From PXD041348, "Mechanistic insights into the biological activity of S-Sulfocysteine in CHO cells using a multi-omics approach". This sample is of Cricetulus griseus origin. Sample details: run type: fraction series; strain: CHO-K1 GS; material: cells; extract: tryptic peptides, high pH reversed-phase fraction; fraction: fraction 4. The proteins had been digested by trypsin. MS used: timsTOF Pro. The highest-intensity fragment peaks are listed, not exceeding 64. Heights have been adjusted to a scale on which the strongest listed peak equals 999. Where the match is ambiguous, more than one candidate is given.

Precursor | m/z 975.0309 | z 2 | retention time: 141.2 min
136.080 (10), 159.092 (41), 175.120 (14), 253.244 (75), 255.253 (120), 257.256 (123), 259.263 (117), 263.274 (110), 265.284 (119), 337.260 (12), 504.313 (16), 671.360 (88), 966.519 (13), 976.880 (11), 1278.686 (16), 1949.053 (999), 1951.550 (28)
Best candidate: [TMTpro]-AQAASGFLLDPVWNR
Match confidence: uncertain
Neutral mass: 1948.047 Da
Explained peaks: 159.092 [imm(W)] | 175.120 [y1] | 504.313 [b2] | 671.360 [y5] | 966.519 [p-NH3 2+] | 1278.686 [b10] | 1949.053 [p]